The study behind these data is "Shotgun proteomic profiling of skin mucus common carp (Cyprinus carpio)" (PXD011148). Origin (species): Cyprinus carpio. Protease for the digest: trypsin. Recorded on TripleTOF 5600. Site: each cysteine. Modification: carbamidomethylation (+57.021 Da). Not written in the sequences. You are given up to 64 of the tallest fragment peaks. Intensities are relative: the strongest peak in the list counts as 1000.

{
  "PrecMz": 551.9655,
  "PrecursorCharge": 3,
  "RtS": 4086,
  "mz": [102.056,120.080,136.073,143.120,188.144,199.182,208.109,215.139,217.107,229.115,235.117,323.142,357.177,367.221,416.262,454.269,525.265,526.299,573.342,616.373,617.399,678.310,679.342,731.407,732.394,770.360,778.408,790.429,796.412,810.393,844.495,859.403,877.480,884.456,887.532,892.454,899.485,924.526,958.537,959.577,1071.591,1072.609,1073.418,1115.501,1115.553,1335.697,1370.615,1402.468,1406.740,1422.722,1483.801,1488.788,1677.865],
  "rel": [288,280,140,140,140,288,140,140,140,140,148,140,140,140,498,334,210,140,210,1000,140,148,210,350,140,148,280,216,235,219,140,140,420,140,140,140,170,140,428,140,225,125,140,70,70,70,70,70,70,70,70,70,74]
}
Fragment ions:
y3 +IQR: 416.262
y5 +SI: 616.373
y6 +D: 731.407
y7 +I: 844.495
y8 +N: 958.537
b7: 810.393
b6-NH3: 679.342
internal-PDKL: 454.269
Imm-E: 102.056
Best match: [Acetyl]-AEPDKLNIDSIIQR
ID confidence: fairly confident, 90%
Monoisotopic mass: 1652.8733 Da
Share of listed intensity explained: 34%
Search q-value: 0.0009
Protein's organism: Cyprinus carpio
Measured neutral mass: 1652.875 Da
Order taken from the database: A1-L6, S10-I11, I12-R14